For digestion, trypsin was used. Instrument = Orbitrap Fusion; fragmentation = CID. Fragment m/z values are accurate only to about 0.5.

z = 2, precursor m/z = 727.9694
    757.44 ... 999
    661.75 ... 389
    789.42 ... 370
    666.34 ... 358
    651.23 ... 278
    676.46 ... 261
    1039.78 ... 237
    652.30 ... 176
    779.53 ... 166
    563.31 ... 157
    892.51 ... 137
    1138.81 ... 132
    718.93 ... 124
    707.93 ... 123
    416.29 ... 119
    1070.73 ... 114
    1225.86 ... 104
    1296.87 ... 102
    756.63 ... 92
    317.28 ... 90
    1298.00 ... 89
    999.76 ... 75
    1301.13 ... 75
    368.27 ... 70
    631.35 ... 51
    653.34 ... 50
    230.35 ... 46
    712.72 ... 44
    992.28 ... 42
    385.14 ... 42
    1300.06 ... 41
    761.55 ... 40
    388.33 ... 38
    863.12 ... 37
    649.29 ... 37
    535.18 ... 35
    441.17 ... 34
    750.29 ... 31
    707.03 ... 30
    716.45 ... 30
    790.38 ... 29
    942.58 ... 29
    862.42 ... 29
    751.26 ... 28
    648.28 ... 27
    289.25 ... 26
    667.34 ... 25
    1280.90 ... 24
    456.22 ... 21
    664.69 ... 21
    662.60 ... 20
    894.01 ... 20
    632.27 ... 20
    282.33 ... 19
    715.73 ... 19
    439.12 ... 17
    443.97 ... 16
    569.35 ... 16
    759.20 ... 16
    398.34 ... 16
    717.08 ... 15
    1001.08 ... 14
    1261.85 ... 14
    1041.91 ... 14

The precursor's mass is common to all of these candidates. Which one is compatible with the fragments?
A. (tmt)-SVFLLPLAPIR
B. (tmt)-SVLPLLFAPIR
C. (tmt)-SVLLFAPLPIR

Answer A: (tmt)-SVFLLPLAPIR. Matched b and y ions: 16 for A, 10 for B and 9 for C.

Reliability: 0.99
Annotation: a1 289.25 | b1 317.28 | y3-NH3 368.27 | y3 385.14 | a2 388.33 | b2-H2O 398.34 | b2 416.29 | y4 456.22 | b3 563.31 | y6-NH3 649.29 | y6 666.34 | y6 13C 667.34 | b4 676.46 | p-H2O²⁺ 718.93 | y7 779.53 | b5 789.42 | b5 13C 790.38 | y8 892.51 | b7 999.76 | y9 1039.78 | b8 1070.73 | y10 1138.81 | b10 1280.90